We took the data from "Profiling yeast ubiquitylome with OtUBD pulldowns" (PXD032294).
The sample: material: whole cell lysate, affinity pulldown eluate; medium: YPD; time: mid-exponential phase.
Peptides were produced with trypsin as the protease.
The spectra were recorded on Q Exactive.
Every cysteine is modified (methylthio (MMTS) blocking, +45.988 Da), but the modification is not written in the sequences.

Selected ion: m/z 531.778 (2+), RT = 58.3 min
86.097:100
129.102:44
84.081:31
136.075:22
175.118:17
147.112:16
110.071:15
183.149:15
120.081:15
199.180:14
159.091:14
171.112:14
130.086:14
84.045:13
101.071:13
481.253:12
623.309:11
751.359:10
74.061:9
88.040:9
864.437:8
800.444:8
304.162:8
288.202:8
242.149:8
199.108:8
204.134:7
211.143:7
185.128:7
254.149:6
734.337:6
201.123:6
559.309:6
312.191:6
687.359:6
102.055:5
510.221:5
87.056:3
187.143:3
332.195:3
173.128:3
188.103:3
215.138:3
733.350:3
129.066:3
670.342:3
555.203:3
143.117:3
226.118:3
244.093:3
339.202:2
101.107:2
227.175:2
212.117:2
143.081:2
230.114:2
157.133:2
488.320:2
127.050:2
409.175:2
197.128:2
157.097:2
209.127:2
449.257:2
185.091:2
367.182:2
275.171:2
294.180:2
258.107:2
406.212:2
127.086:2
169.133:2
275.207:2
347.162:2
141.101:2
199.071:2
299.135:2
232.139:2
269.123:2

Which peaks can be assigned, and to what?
{"a1+": 74.061, "Q-NH3 immonium": 84.045, "K-NH3 immonium": 84.081, "L/I immonium": 86.097, "D immonium": 88.040, "Q immonium": 101.071, "K immonium": 101.107, "y1-H2O+": 129.102, "y1-NH3+": 130.086, "y1+": 147.112, "a2+": 171.112, "b2+": 199.108, "b3-H2O+": 294.180, "b3+": 312.191, "int. PLQ": 339.202, "y6-H2O++": 367.182, "y3+": 409.175, "y8-CH4SO++": 449.257, "y8++": 481.253, "y4+": 510.221, "y5-CH4SO+": 559.309, "y5+": 623.309, "y6-H2O+": 733.350, "y6-NH3+": 734.337, "y6+": 751.359, "y7-CH4SO+": 800.444, "y7+": 864.437}

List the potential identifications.
TPLQLTM[+15.9949]DK
Assignment confidence: 0.99